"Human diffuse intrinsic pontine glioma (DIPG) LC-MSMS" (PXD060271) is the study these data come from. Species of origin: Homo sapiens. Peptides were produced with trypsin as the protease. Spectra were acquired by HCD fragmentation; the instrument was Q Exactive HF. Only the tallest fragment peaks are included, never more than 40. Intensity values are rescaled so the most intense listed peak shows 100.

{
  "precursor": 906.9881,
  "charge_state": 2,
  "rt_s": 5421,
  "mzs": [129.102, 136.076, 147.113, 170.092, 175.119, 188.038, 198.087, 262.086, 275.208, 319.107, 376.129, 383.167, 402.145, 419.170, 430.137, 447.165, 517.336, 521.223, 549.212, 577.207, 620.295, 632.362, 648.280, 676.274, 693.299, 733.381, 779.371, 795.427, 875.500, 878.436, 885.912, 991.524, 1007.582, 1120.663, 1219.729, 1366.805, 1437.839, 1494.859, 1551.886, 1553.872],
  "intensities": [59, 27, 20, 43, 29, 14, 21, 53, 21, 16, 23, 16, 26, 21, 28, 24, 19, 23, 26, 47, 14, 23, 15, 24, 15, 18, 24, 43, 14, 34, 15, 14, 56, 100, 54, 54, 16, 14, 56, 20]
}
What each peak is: 147.113 = y(1) +K, 275.208 = y(2) +K, 517.336 = y(4) +EI, 632.362 = y(5) +D, 795.427 = y(6) +Y, 1007.582 = y(8) +VL, 1120.663 = y(9) +L, 1219.729 = y(10) +V, 1366.805 = y(11) +F, 1437.839 = y(12) +A, 1494.859 = y(13) +G, 1551.886 = y(14) +G, 262.086 = b(2) +(+57.02)-GM(+15.99), 319.107 = b(3) +G, 376.129 = b(4) +G, 447.165 = b(5) +A, 693.299 = b(7) +FV, 129.102 = y(1)-H2O, 198.087 = b(2)-CH4SO, 383.167 = b(5)-CH4SO, 419.170 = a(5), 521.223 = LYDE internal, 136.076 = imm Y
Putative peptide: (+57.02)-GM(+15.99)GGAFVLVLYDEIKK
Confidence: low, 40%
Also possible: (+57.02)-GM(+15.99)GGAFVLVLYDELKK (low, 40%)
Mass alone cannot separate the I and L versions.